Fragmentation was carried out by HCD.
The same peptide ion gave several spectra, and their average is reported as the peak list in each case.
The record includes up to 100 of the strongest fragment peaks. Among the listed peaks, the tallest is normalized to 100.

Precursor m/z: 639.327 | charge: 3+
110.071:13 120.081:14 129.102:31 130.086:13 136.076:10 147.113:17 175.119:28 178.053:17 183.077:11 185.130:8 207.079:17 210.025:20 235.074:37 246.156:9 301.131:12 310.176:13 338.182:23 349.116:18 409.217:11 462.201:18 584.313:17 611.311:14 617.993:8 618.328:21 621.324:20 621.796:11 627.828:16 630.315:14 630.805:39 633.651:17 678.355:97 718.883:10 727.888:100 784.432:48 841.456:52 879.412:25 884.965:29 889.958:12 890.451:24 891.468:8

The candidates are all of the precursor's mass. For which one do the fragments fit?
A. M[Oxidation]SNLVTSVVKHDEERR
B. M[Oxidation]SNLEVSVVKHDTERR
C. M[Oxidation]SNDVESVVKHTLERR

A: M[Oxidation]SNLVTSVVKHDEERR.

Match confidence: 99%
What each peak is: y12++ = 727.888, y11++ = 678.355, y14++ = 841.456, y13++ = 784.432, b2 = 235.074, y15++ = 884.965, y1 = 175.119, b3 = 349.116, b4 = 462.201, a2 = 207.079, y9++ = 584.313, p-NH3+++ = 633.651, y10++ = 627.828, immonium H = 110.071, y12-H2O++ = 718.883, p-CH4SO+++ = 617.993